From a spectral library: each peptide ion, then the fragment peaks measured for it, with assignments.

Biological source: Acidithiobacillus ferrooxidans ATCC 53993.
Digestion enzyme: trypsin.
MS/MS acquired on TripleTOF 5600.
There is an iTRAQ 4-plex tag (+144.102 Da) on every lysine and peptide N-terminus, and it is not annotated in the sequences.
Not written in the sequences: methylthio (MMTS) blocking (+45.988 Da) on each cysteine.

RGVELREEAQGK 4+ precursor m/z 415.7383
102.055 Th / 21 E immonium
202.915 Th / 15
215.156 Th / 13
276.166 Th / 17
291.215 Th / 39 y1+
292.148 Th / 13
341.207 Th / 16 b2-NH3+
348.239 Th / 100 y2+
412.276 Th / 18
429.305 Th / 20 a3+
440.278 Th / 27 b3-NH3+
459.266 Th / 88 y3-NH3+
500.280 Th / 27
512.299 Th / 16
528.281 Th / 12 ELRE internal
558.345 Th / 21
558.350 Th / 30 a4+
569.317 Th / 34 b4-NH3+
586.343 Th / 29 b4+
586.349 Th / 59
601.342 Th / 14
671.429 Th / 14
682.419 Th / 12
699.447 Th / 13
716.459 Th / 16
785.409 Th / 16
838.496 Th / 50 b6-NH3+
855.511 Th / 16
924.494 Th / 14
939.554 Th / 22
956.565 Th / 15
967.531 Th / 25 b7-NH3+
984.576 Th / 14 b7+
1068.593 Th / 28
1085.613 Th / 71 a8+
1096.585 Th / 17 b8-NH3+
1113.605 Th / 50 b8+
1156.642 Th / 17
1184.635 Th / 19 b9+
1642.911 Th / 18
Reliability: 0.99

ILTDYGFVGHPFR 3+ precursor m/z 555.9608
110.069 Th / 53 H immonium
120.078 Th / 85 F immonium
136.075 Th / 39 Y immonium
145.109 Th / 46 whole tag
175.115 Th / 35 y1+
217.128 Th / 19
230.197 Th / 27 a1+
246.138 Th / 21
258.190 Th / 41 b1+
280.175 Th / 21
291.213 Th / 34
294.153 Th / 17 VGH internal
301.197 Th / 18
305.159 Th / 19 y2-NH3+
322.189 Th / 17 y2+
371.273 Th / 30 b2+
390.284 Th / 21
402.211 Th / 53 y3-NH3+
419.237 Th / 70 y3+
429.225 Th / 17
446.251 Th / 22
447.241 Th / 19
468.309 Th / 22
545.294 Th / 17
559.277 Th / 18
587.350 Th / 100 b4+
613.317 Th / 72 y5+
676.346 Th / 20
698.411 Th / 20
712.380 Th / 37 y6+
750.394 Th / 18
767.406 Th / 17
770.486 Th / 18
807.437 Th / 60 b6+
819.438 Th / 18
819.455 Th / 41
842.465 Th / 43
842.478 Th / 27
859.452 Th / 25 y7+
916.474 Th / 24 y8+
Reliability: 0.99

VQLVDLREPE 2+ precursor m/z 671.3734
110.071 Th / 13
145.109 Th / 30 whole tag
216.184 Th / 17 a1+
244.179 Th / 18 b1+
245.116 Th / 27 y2+
291.217 Th / 30
348.234 Th / 17
371.246 Th / 15
372.243 Th / 24 b2+
457.315 Th / 14
459.282 Th / 14
463.270 Th / 15
485.320 Th / 30 b3+
488.265 Th / 14
530.248 Th / 16 y4+
541.261 Th / 14
584.383 Th / 14 b4+
592.297 Th / 19
598.286 Th / 13
643.343 Th / 97 y5+
691.364 Th / 30
699.423 Th / 42 b5+
725.419 Th / 13
727.405 Th / 12
750.351 Th / 13
758.375 Th / 36 y6+
828.444 Th / 22
857.441 Th / 37 y7+
911.529 Th / 14
923.521 Th / 13
953.493 Th / 13 y8-NH3+
970.510 Th / 39 y8+
1044.620 Th / 15
1081.558 Th / 13 y9-NH3+
1098.586 Th / 49 y9+
1157.695 Th / 19
1185.664 Th / 23
1197.650 Th / 99
1324.740 Th / 13
1341.733 Th / 100
Reliability: 0.99

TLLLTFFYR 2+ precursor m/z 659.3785
110.069 Th / 8
120.080 Th / 17 F immonium
136.075 Th / 11 Y immonium
145.109 Th / 15 whole tag
175.117 Th / 10 y1+
215.138 Th / 8 LT internal
218.162 Th / 19 a1+
246.157 Th / 27 b1+
249.121 Th / 8 TF internal
283.152 Th / 7
287.187 Th / 6
291.218 Th / 10
310.210 Th / 7 LLT-H2O internal
321.153 Th / 15 y2-NH3+
328.223 Th / 8 LLT internal
344.199 Th / 8
359.244 Th / 26 b2+
362.244 Th / 10
386.255 Th / 9
444.328 Th / 8 a3+
445.280 Th / 7
468.224 Th / 14 y3-NH3+
472.326 Th / 21 b3+
520.314 Th / 9
585.407 Th / 12 b4+
602.325 Th / 7
632.311 Th / 16 y4+
668.442 Th / 15 b5-H2O+
690.397 Th / 9
733.359 Th / 31 y5+
789.461 Th / 9
829.438 Th / 8 y6-NH3+
832.449 Th / 7
846.440 Th / 44 y6+
959.523 Th / 40 y7+
1072.611 Th / 44 y8+
1129.640 Th / 14
1155.642 Th / 11
1173.668 Th / 100
1317.759 Th / 39 precursor+
Reliability: 0.99